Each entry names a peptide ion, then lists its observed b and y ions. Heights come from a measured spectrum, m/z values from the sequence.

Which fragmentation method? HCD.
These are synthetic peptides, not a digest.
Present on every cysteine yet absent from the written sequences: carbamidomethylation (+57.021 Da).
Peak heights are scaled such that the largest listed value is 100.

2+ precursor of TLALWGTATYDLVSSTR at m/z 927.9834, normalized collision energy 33
175.119 7 y1
215.139 56 b2
276.167 4 y2
286.176 97 b3
363.199 5 y3
399.260 16 b4
450.231 20 y4
549.299 9 y5
585.340 8 b5
642.361 5 b6
662.383 28 y6
728.857 1 y13^2
777.410 12 y7
940.473 18 y8
1041.521 34 y9
1112.558 28 y10
1213.606 22 y11
1270.627 100 y12
1456.707 45 y13
1569.791 5 y14
1640.828 3 y15

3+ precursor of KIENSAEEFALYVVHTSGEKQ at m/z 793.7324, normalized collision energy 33
147.076 100 y1
242.186 10 b2
243.140 8 b4^2
275.171 30 y2
371.229 14 b3
386.695 5 b7^2
393.691 19 y7^2
404.214 2 y3
443.225 11 y8^2
451.217 11 b8^2
461.235 10 y4
485.272 5 b4
492.759 5 y9^2
524.751 13 b9^2
548.267 22 y5
560.269 24 b10^2
572.304 6 b5
574.291 13 y10^2
616.812 11 b11^2
630.833 8 y11^2
643.341 13 b6
649.315 38 y6
666.351 3 y12^2
698.343 6 b12^2
739.886 3 y13^2
747.877 2 b13^2
772.384 17 b7
786.374 56 y7
804.407 2 y14^2
865.941 3 b15^2
885.442 41 y8
901.426 44 b8
904.447 3 y16^2
916.465 2 b16^2
947.963 3 y17^2
984.511 30 y9
988.492 3 b18^2
1048.495 17 b9
1053.013 8 b19^2
1069.505 5 y19^2
1117.060 6 b20^2
1119.532 40 b10
1126.047 3 y20^2
1147.574 27 y10
1232.616 24 b11
1260.658 8 y11
1331.695 6 y12
1395.679 6 b12

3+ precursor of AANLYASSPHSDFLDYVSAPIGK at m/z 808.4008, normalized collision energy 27
143.081 17 b2
147.113 2 y1
204.134 12 y2
257.124 90 b3
317.218 2 y3
370.208 36 b4
414.271 47 y4
485.308 10 y5
533.272 12 b5
572.340 31 y6
604.309 5 b6
671.409 15 y7
691.341 2 b7
774.888 11 y14^2
795.365 3 b15^2
823.415 32 y15^2
834.472 13 y8
866.931 11 y16^2
910.447 31 y17^2
945.965 75 y18^2
949.499 12 y9
1012.485 1 b10
1027.497 100 y19^2
1062.583 4 y10
1084.039 16 y20^2
1141.060 8 y21^2
1209.651 3 y11
1324.678 3 y12
1411.710 6 y13
1548.769 2 y14
1589.723 1 b15
1645.822 3 y15

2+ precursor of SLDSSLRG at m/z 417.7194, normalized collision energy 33
201.123 14 b2
232.140 2 y2
316.150 2 b3
345.224 3 y3
432.257 7 y4
519.289 45 y5
634.315 100 y6
747.400 2 y7

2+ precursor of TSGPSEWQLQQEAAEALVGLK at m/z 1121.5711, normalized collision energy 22
147.113 11 y1
317.218 74 y3
416.287 25 y4
529.371 15 y5
559.236 28 b6
600.408 18 y6
745.315 15 b7
800.488 10 y8
871.525 33 y9
873.374 27 b8
986.458 34 b9
1000.567 21 y10
1027.531 100 y19^2
1114.516 19 b10
1128.626 32 y11
1242.575 11 b11
1256.684 69 y12
1369.769 52 y13
1497.827 45 y14
1925.924 19 b18

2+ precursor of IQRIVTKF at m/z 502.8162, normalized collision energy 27
166.086 34 y1
242.150 5 b2
294.181 22 y2
356.229 2 b6^2
395.229 11 y3
398.251 6 b3
420.277 41 b7^2
446.274 10 y7^2
511.335 9 b4
607.381 3 y5
610.404 66 b5
711.451 100 b6
763.482 10 y6
839.546 20 b7
891.541 7 y7

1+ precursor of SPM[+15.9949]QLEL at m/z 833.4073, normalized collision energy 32
185.092 11 b2
332.127 15 b3
460.186 100 b4
502.287 9 y4
573.270 59 b5
702.313 25 b6
746.375 12 y6

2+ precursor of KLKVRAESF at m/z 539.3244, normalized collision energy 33
166.086 9 y1
242.186 10 b2
253.118 8 y2
370.281 2 b3
413.269 8 b7^2
418.735 9 y7^2
456.785 7 b8^2
475.277 5 y8^2
609.299 12 y5
696.488 1 b6
708.367 31 y6
825.531 5 b7
836.462 100 y7
912.562 2 b8
949.547 70 y8

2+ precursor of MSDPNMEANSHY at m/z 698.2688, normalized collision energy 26
219.080 13 b2
319.140 8 y2
334.107 22 b3
406.172 5 y3
431.159 2 b4
483.193 1 y8^2
520.215 10 y4
531.719 100 y9^2
545.202 4 b5
589.233 24 y10^2
591.252 24 y5
632.749 3 y11^2
676.243 6 b6
720.295 31 y6
805.286 4 b7
851.335 22 y7
876.323 1 b8
965.378 19 y8
1062.431 71 y9
1177.458 18 y10
1264.490 15 y11